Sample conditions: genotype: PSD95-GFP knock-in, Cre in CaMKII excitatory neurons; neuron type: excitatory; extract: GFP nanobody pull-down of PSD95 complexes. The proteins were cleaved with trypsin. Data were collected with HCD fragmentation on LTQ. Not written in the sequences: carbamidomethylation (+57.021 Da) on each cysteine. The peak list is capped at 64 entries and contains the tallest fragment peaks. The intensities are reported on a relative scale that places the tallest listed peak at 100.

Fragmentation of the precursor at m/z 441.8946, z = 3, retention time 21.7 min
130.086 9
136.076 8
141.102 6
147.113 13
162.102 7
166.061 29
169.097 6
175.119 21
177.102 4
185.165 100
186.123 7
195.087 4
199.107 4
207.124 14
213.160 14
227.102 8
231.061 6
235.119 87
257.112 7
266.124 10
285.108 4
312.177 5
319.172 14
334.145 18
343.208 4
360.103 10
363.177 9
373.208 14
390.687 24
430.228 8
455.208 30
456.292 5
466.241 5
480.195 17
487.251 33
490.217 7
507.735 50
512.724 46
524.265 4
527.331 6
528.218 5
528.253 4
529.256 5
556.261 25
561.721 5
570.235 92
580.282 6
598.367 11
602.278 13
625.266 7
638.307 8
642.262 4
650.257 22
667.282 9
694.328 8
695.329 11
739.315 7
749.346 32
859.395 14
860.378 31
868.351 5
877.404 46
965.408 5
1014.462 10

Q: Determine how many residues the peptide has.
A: Peptide length = 12 residues.

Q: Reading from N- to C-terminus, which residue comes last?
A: K, lysine.

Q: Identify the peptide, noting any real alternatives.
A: VIPHQFDGGPEK - firm, 99%

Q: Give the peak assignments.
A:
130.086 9 y1-NH3
136.076 8 unassigned
141.102 6 unassigned
147.113 13 y1
162.102 7 unassigned
166.061 29 unassigned
169.097 6 unassigned
175.119 21 unassigned
177.102 4 unassigned
185.165 100 a2
186.123 7 unassigned
195.087 4 unassigned
199.107 4 unassigned
207.124 14 unassigned
213.160 14 b2
227.102 8 unassigned
231.061 6 unassigned
235.119 87 unassigned
257.112 7 unassigned
266.124 10 unassigned
285.108 4 unassigned
312.177 5 unassigned
319.172 14 unassigned
334.145 18 unassigned
343.208 4 unassigned
360.103 10 unassigned
363.177 9 internal PHQ
373.208 14 y3
390.687 24 unassigned
430.228 8 y4
455.208 30 unassigned
456.292 5 unassigned
466.241 5 unassigned
480.195 17 unassigned
487.251 33 y5
490.217 7 unassigned
507.735 50 y9++
512.724 46 unassigned
524.265 4 unassigned
527.331 6 unassigned
528.218 5 internal HQFD
528.253 4 unassigned
529.256 5 unassigned
556.261 25 y10++
561.721 5 unassigned
570.235 92 unassigned
580.282 6 b11-H2O++
598.367 11 unassigned
602.278 13 y6
625.266 7 unassigned
638.307 8 unassigned
642.262 4 unassigned
650.257 22 unassigned
667.282 9 unassigned
694.328 8 unassigned
695.329 11 unassigned
739.315 7 unassigned
749.346 32 y7
859.395 14 y8-H2O
860.378 31 y8-NH3
868.351 5 unassigned
877.404 46 y8
965.408 5 unassigned
1014.462 10 y9
Likely also present: HGGGGGGFGGGGFGSR (3+), giving 175.119 -> y1, 195.087 -> b2, 319.172 -> y3, 466.241 -> y4, 480.195 -> b7, 694.328 -> y8